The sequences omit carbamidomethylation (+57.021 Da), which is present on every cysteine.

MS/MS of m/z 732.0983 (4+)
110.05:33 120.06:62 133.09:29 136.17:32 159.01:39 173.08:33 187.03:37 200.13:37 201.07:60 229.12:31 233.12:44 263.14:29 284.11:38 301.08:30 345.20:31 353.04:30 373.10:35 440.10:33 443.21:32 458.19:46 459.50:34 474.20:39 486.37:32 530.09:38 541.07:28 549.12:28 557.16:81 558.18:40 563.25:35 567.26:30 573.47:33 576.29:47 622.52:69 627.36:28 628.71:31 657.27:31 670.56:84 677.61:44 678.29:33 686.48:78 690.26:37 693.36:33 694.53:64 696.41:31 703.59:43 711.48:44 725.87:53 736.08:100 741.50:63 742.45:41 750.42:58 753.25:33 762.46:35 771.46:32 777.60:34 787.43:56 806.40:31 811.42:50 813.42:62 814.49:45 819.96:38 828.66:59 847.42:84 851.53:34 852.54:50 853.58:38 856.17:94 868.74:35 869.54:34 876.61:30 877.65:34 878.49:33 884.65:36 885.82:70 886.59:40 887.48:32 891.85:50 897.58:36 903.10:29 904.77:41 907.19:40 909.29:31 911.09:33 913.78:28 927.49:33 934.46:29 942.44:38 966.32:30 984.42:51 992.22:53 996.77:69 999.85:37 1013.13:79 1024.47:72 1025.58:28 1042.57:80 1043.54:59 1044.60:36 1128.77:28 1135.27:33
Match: SPCIVLADADLDNAVEFAHHGVFYHQ
Certainty: 99%
Alternative assignments: n/a
Formula: C131H189N35O40S
Monoisotopic mass: 2924.3552 Da
Share of listed intensity explained: 20%
Bonds covered: 12 of 25
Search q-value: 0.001
Protein: Aldehyde dehydrogenase 1A1 (ALDH1A1, P00352)
Location: 274-299
Species: Homo sapiens
Measured neutral mass: 2924.364 Da
Cleavage: one end was not made by the enzyme
Order not shown by the fragments: S1-C3, V5-L6, D8-A9, L11-D12, A14-A18, V22-Y24, H25-Q26
Labelled peaks: y2 284.11 | y5 693.36 | y6 750.42 | y8 1024.47 | y13 2+ 771.46 | y14 2+ 828.66 | y20 2+ 1128.77 | b3 345.20 | b4 458.19 | b6 670.56 | b7 741.50 | b9 927.49 | b10 1042.57 | imm(H) 110.05 | imm(F) 120.06 | imm(Y) 136.17 | y8 M+1 1025.58 | b10 M+1 1043.54

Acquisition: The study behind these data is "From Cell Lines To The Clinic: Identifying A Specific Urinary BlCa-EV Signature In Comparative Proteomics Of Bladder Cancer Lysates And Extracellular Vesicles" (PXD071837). The sample was taken from Homo sapiens. Enzyme used for proteolysis: trypsin. Instrument: Orbitrap Eclipse; fragmentation: HCD. Fragments were measured at unit resolution, so match them within 0.5 m/z.